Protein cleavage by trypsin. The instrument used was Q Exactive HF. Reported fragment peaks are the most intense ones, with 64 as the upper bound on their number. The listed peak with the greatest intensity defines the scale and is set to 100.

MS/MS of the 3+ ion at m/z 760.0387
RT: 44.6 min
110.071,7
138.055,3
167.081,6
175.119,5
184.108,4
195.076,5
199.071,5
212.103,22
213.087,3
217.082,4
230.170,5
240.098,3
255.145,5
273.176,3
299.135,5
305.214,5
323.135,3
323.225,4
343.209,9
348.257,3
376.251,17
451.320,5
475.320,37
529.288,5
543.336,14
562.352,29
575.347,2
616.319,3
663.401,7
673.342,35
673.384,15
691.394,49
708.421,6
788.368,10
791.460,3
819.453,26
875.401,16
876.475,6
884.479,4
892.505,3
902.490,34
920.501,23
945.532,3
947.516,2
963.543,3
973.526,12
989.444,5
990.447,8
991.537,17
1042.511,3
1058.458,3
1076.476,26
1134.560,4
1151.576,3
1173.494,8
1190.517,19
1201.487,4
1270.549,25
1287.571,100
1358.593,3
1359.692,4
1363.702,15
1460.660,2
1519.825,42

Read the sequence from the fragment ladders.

With a charge of 3+, the precursor at m/z 760.0387 amounts to 2277.094 Da as a neutral molecule.

y series read C-terminus first; origin at water plus a proton (19.018):
y1 175.119: +156.101 = R
y3 343.209: +168.090 = perhaps A + P (order unknown)
y4 529.288: +186.079 = W
y5 616.319: +87.031 = S
y6 673.342: +57.023 = G
y7 788.368: +115.026 = maybe D
y8 875.401: +87.033 = S
y9 989.444: +114.043 = N
y10 1076.476: +87.032 = S
y11 1190.517: +114.041 = N
y12 1287.571: +97.054 = P
Delta (MH+ - last y): 990.53 = unidentified residues

b ladder, starting at 1.007 for a proton, read from the N-terminus:
b1 376.251: +375.244 = A with the terminal +304.21
b2 475.320: +99.069 = V
b3 562.352: +87.032 = S
b4 691.394: +129.042 = E
b5 819.453: +128.059 = Q
b6 920.501: +101.048 = T
b7 991.537: +71.036 = A

Sequence with mass gaps: [TMTpro]-AVSEQTAPNSNS<gap 115.026>GSW<gap 168.090>R.

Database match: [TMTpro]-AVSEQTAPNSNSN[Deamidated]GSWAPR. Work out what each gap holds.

115.026 Da is N[Deamidated], whose residues add up to 115.027.
168.090 Da is AP, whose residues add up to 168.090.
Its calculated mass is 2277.095 Da, and the precursor gives 2277.094.

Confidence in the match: 0.99
Fragment ions: 175.119: y1 | 184.108: int. PN-CO | 199.071: int. SE-H2O | 212.103: int. PN | 217.082: int. SE | 255.145: y2-NH3 | 299.135: int. PNS | 305.214: whole tag | 343.209: y3 | 348.257: a1 | 376.251: b1 | 475.320: b2 | 529.288: y4 | 562.352: b3 | 616.319: y5 | 663.401: a4 | 673.342: y6 | 673.384: b4-H2O | 691.394: b4 | 788.368: y7 | 791.460: a5 | 819.453: b5 | 875.401: y8 | 892.505: a6 | 902.490: b6-H2O | 920.501: b6 | 963.543: a7 | 973.526: b7-H2O | 989.444: y9 | 991.537: b7 | 1058.458: y10-H2O | 1076.476: y10 | 1173.494: y11-NH3 | 1190.517: y11 | 1270.549: y12-NH3 | 1287.571: y12